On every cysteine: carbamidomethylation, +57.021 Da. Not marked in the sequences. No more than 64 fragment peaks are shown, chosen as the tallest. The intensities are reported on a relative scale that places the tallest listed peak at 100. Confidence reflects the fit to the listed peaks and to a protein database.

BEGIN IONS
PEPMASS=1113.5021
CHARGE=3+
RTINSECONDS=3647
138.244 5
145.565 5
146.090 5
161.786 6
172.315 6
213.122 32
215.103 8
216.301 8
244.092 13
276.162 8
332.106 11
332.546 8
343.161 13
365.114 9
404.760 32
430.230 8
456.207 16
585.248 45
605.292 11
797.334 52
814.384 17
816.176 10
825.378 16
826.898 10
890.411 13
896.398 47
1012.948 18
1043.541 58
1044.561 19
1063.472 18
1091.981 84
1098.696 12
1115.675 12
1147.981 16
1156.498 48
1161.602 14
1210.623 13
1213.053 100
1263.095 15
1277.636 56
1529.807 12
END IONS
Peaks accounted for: 276.162 y2+, 605.292 y5+, 1043.541 y9+, 1277.636 y11+, 1012.948 y17++, 1063.472 y18++, 1091.981 y19++, 1156.498 y20++, 1213.053 y21++, 213.122 b2+, 456.207 b4+, 585.248 b5+, 1147.981 y20-NH3++, 797.334 b7-H2O+, 896.398 b8-H2O+, 215.103 internal VD, 244.092 internal DQ, 343.161 internal VDQ
Proposed peptides: {"(ac)-AVDQEETVLEGTMDQDEEPHPVLEAEETR": "fairly confident"}
PTMs: acetylation on the N-terminus
Chemical formula: C138H216N36O58S
Calculated mass: 3337.4780 Da
Precursor error: +1.9 ppm
Matched intensity: 71%
Protein's organism: Homo sapiens
Precursor neutral mass: 3337.484 Da

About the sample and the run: Sample source (organism): Homo sapiens. Ions fragmented via HCD.